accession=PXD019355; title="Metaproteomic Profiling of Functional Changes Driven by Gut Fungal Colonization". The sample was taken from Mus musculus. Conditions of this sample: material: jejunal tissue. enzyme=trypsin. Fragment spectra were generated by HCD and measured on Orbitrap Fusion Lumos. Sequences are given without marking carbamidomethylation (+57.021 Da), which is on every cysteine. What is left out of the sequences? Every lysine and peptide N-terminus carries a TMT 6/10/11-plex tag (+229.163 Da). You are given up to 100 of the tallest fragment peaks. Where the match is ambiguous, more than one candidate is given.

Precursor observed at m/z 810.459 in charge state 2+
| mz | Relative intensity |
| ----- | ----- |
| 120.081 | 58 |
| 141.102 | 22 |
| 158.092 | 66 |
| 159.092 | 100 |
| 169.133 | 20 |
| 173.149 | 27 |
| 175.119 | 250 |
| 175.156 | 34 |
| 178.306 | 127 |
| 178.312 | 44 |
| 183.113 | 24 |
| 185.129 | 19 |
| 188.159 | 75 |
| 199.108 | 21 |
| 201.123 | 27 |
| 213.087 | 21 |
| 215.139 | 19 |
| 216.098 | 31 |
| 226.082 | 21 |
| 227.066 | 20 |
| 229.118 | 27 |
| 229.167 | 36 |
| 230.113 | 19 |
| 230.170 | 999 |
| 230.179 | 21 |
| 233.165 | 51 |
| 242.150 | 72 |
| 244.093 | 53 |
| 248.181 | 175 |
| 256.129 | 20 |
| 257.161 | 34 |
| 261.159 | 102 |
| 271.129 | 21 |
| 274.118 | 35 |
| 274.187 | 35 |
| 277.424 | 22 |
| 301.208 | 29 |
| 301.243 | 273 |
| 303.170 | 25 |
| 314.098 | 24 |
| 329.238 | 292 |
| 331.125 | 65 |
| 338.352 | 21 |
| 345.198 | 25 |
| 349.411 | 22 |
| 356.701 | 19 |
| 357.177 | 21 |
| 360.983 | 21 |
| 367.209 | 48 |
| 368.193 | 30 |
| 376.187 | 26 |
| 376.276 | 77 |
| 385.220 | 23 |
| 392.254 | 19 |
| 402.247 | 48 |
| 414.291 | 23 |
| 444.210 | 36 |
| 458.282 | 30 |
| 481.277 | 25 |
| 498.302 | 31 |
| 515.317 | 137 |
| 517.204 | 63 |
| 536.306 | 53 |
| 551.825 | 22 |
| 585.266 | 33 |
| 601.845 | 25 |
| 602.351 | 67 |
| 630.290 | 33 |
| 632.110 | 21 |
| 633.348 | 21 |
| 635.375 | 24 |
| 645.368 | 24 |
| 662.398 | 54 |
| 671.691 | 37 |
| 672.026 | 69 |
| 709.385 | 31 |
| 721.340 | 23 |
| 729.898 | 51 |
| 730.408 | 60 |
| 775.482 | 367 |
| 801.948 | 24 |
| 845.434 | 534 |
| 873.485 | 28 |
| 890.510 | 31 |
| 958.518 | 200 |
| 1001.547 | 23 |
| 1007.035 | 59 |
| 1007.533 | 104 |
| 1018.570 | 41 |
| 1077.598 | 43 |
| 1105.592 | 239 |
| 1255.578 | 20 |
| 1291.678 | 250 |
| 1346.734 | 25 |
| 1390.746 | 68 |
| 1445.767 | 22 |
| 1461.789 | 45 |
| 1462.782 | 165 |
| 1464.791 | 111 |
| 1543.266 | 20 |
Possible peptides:
* VWSQDLFLQVR, 99%
Explained intensity: 68%; Protein match: Epidermal growth factor receptor kinase substrate 8-like protein 3 (Eps8l3, Q91WL0); Position in protein: 63-73; Protein's organism: Mus musculus; Measured neutral mass: 1618.903 Da; Order not fixed by the main ion series: none
Peak assignments:
175.119: y1
274.187: y2
402.247: y3
662.398: y5
775.482: y6
890.510: y7
1018.570: y8
1291.678: y10
329.238: b1
515.317: b2
602.351: b3
730.408: b4
845.434: b5
958.518: b6
1105.592: b7
1346.734: b9
158.092: y1-NH3
257.161: y2-NH3
385.220: y3-NH3
498.302: y4-NH3
645.368: y5-NH3
873.485: y7-NH3
1001.547: y8-NH3
301.243: a1
1077.598: a7
801.948: parent-NH3++
201.123: internal-DL-CO
216.098: internal-SQ
229.118: internal-DL
233.165: internal-LF-CO
242.150: internal-LQ
244.093: internal-QD
261.159: internal-LF
274.118: internal-WS
331.125: internal-SQD
357.177: internal-QDL
376.187: internal-DLF
444.210: internal-SQDL
517.204: internal-WSQD
120.081: F immonium
159.092: W immonium
230.170: tag ion